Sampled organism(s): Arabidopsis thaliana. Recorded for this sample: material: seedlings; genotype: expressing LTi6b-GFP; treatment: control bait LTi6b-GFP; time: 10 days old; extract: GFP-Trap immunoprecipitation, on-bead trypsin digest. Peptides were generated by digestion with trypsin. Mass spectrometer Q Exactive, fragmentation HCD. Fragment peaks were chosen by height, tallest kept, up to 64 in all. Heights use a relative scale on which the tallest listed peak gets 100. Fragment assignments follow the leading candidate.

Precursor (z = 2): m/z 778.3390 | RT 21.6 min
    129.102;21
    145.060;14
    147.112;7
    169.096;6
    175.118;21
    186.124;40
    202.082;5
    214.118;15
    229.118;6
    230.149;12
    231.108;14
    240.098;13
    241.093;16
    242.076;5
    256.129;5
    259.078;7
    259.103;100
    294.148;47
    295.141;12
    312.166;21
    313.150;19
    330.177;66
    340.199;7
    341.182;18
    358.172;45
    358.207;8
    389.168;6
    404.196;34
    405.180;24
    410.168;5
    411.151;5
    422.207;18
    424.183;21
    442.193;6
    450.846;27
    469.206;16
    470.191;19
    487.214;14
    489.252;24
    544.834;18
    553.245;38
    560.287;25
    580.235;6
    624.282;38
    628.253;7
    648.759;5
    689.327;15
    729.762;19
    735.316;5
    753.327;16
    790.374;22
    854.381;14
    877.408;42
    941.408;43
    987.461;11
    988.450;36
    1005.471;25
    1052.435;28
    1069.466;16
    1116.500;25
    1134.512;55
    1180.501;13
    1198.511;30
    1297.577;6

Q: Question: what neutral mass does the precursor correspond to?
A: (m/z − 1.00728) × 2 = 1554.663 Da.

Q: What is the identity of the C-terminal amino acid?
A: Lysine, i.e. K.

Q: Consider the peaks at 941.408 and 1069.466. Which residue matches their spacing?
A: That is a gap of 128.058, so it matches glutamine (Q) (residue mass 128.059).

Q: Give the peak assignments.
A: y1 +K at 147.112; y2 +M(ox) at 294.148; y3 +Q at 422.207; y4 +M at 553.245; y5 +A at 624.282; y6 +E at 753.327; y7 +T at 854.381; y8 +S at 941.408; y9 +Q at 1069.466; y10 +E at 1198.511; y11 +V at 1297.577; b2 +GS at 145.060; b3 +N at 259.103; b4 +V at 358.172; b5 +E at 487.214; y1-H2O at 129.102; y2-CH4SO at 230.149; y3-CH4SO at 358.207; y3-H2O at 404.196; y3-NH3 at 405.180; y4-CH4SO at 489.252; y5-CH4SO at 560.287; y6-CH4SO at 689.327; y6-H2O at 735.316; y7-CH4SO at 790.374; y8-CH4SO at 877.408; y9-CH4SO at 1005.471; y9-NH3 at 1052.435; y10-CH4SO at 1134.512; y10-H2O at 1180.501; b3-H2O at 241.093; b3-NH3 at 242.076; b5-H2O at 469.206; b5-NH3 at 470.191; a3 at 231.108; a4 at 330.177; internal-NV-CO at 186.124; internal-SN at 202.082; internal-NV at 214.118; internal-VE at 229.118; internal-STEA at 389.168

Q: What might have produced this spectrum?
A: GSNVEQSTEAMQM(ox)K - 99%